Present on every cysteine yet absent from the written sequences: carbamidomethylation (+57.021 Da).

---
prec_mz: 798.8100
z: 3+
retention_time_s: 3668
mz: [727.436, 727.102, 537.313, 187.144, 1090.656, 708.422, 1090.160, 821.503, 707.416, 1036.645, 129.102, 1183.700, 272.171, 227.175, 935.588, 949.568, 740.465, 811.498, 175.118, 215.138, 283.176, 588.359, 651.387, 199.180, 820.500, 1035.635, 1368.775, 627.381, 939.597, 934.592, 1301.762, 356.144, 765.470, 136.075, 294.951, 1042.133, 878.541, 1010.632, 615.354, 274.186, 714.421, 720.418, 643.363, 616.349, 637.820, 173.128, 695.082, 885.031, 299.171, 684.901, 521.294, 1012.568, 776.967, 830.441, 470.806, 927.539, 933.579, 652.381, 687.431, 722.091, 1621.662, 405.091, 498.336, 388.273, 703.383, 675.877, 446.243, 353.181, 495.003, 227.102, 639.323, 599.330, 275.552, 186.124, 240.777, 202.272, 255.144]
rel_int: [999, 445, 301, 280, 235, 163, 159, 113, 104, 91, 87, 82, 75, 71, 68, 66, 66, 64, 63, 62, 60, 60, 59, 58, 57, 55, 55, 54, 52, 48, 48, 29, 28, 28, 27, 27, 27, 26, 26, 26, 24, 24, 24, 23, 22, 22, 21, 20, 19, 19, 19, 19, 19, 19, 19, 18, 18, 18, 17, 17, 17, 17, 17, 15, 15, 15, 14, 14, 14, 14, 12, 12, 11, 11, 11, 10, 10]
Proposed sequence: TIPGKQQLLIGAYAKALEIIPR as its M+1 isotope
Confidence: 60%
Alternatives: TIPGKQ(deam)QLLIGAYAKALEIIPR (prob. 25%); another sequence or form (prob. 15%)
Either deamidation, or the instrument picked a heavier isotope.
Species: Homo sapiens; Precursor neutral mass: 2393.408 Da (M+1 peak)
Identified fragments under the best match: 136.08 = imm. Y; 175.12 = y1; 187.14 = a2; 215.14 = b2; 255.14 = y2-NH3; 272.17 = y2; 283.18 = PGK internal; 498.34 = y4; 627.38 = y5; 651.39 = y12^2; 727.10 = y20^3; 727.44 = y20^3 13C; 740.47 = y6; 811.50 = y7; 885.03 = y16^2; 939.60 = y8; 1010.63 = y9; 1301.76 = y12

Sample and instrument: Sample: Homo sapiens. Digestion: trypsin. Fragmentation by HCD.